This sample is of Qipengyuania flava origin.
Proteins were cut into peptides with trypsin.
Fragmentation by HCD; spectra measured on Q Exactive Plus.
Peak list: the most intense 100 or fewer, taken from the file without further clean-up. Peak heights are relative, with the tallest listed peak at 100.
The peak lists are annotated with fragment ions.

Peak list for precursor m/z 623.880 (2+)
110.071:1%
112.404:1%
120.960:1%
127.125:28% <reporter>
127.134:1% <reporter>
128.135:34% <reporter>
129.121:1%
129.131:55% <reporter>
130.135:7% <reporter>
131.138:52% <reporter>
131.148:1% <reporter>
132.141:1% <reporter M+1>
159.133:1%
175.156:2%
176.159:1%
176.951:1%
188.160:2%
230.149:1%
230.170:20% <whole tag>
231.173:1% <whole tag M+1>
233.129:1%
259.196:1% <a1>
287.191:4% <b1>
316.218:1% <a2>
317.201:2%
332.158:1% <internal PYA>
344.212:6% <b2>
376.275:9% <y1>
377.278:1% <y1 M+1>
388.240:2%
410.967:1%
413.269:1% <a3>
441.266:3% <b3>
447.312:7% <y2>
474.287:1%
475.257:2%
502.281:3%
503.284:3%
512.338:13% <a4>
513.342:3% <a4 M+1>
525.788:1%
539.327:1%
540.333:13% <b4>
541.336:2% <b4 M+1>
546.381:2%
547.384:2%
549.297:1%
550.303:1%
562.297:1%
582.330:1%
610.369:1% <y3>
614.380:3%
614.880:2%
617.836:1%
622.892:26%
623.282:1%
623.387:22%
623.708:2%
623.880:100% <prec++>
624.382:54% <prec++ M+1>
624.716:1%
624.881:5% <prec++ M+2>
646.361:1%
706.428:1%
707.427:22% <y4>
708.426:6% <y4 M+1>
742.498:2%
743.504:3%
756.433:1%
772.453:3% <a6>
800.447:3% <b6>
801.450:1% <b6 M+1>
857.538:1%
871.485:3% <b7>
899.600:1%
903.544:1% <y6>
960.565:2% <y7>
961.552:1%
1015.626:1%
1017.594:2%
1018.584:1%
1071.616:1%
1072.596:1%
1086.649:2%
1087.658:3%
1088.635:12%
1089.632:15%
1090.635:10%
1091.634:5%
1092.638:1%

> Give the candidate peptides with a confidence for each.
[+229.1629]-GGPVPYAK[+229.1629]
Conf.: firm